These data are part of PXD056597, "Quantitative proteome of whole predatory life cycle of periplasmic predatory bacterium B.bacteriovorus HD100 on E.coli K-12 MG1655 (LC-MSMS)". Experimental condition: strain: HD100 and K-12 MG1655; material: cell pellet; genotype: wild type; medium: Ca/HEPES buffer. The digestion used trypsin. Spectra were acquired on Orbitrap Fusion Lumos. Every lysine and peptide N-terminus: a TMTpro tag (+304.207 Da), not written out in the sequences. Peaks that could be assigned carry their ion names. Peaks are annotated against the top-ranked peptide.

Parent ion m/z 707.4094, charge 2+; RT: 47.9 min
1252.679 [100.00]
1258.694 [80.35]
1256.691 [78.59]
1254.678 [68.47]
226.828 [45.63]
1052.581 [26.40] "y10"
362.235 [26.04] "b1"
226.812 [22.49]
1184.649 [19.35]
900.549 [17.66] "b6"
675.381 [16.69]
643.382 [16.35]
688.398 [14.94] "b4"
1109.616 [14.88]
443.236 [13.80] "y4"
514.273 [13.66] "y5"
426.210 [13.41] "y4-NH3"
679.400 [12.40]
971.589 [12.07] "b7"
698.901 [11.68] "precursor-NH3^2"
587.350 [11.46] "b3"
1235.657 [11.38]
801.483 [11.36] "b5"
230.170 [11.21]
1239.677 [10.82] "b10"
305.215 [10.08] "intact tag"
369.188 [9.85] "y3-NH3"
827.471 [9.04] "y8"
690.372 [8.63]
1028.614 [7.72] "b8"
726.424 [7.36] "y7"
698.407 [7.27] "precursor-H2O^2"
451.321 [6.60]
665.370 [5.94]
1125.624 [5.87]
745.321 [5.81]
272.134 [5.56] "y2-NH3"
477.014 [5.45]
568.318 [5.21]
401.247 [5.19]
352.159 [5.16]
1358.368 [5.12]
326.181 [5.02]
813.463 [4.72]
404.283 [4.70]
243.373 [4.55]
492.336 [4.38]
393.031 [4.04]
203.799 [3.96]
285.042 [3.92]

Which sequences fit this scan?
GPQTLVAGPNR, probability 99%

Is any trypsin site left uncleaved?
None present.

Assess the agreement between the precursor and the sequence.
Since the calculated m/z is 707.4103, the error works out to -1.3 ppm.

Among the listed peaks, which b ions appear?
b1, b3, b4, b5, b6, b7, b8 and b10.